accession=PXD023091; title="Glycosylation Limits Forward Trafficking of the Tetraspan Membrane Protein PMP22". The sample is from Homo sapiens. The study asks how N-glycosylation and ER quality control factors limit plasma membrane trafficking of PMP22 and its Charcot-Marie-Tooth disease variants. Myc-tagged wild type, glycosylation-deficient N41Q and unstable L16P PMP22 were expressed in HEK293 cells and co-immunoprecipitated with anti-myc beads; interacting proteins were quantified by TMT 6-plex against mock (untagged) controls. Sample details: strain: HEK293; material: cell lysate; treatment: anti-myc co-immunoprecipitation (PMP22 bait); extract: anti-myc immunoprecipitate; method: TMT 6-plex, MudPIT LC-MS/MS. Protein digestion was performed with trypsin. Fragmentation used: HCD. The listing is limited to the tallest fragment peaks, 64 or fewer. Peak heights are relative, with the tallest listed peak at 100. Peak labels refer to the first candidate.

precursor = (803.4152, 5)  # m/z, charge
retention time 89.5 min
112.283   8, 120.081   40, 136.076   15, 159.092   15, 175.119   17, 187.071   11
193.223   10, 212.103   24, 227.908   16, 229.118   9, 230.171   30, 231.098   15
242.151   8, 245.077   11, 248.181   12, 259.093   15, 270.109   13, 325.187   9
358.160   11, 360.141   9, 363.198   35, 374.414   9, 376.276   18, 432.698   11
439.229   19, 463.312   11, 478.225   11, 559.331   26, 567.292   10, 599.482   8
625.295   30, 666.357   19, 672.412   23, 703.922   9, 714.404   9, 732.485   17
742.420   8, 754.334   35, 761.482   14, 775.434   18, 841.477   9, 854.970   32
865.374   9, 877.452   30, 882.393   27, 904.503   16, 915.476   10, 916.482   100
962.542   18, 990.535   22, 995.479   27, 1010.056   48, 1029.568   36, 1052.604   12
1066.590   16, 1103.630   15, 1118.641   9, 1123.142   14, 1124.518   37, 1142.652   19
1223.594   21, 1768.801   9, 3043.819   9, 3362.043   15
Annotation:
120.08	imm. F
175.12	y1
187.07	int GE
212.10	int PN
229.12	int DL
230.17	cleaved tag
231.10	int ET
242.15	int LQ
245.08	int ED
259.09	int EE
325.19	int PNI
358.16	int LED
360.14	int ETE
363.20	y3
432.70	y7-H2O^2
478.23	y4
559.33	b3
567.29	int PSRPE
625.30	y5
666.36	int PSRPEV
672.41	b4
754.33	y6
854.97	b13^2
865.37	y7-NH3
882.39	y7
904.50	b14^2
916.48	b6
995.48	y8
1010.06	b16^2
1029.57	b7
1066.59	b17^2
1123.14	b18^2
1124.52	y9
1142.65	b8
1223.59	y10
1768.80	y15
Sequence: [TMT6plex]-LSELEDLLPSRPEVPNIIGETEEVELQEFDSTR (confident, 99%)
PTMs: a TMT 6/10/11-plex tag on the N-terminus
Chemical formula: C172[13C]4H283N42[15N]O63
Calculated mass: 4012.0367 Da
Bond coverage: 19 of 32
From protein: DnaJ homolog subfamily A member 2 (DNAJA2, O60884)
Order not fixed by the main ion series: L1-E3, E5-D6, P9-E13, P15-N16, G19-E23, S31-T32